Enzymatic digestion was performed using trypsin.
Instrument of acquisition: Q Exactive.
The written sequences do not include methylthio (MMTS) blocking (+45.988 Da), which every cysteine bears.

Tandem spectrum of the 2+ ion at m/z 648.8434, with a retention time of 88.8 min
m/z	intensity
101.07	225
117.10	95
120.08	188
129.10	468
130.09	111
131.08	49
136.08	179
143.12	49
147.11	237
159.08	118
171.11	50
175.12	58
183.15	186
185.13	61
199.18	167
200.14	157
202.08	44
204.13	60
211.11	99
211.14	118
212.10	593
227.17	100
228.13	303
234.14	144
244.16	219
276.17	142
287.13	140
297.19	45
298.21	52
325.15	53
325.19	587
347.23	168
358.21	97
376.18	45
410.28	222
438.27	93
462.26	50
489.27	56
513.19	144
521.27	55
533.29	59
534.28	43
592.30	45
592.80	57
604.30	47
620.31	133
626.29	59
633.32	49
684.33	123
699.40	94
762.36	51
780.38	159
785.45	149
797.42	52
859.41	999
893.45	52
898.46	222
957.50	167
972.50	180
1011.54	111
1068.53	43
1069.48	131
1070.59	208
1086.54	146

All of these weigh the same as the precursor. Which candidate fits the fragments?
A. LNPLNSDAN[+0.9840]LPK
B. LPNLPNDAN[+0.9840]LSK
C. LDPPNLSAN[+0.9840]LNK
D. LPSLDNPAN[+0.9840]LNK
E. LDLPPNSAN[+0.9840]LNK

Option B. Matched fragment ions of the b and y series: 8 for A, 13 for B, 3 for C, 5 for D and 3 for E.

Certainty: confident, 98%
Ions assigned:
- 859.41: y_8+
- 325.19: b_3+
- 129.10: y_1-H2O+
- 147.11: y_1+
- 410.28: a_4+
- 183.15: a_2+
- 972.50: y_9+
- 347.23: y_3+
- 1086.54: y_10+
- 234.14: y_2+
- 513.19: PNDAN[+0.9840] internal
- 211.14: b_2+
- 130.09: y_1-NH3+
- 438.27: b_4+
- 533.29: y_5+
- 592.80: y_11++ M+1
- 762.36: y_7+
- 462.26: y_4+
- 297.19: a_3+
- 592.30: y_11++
- 1068.53: y_10-H2O+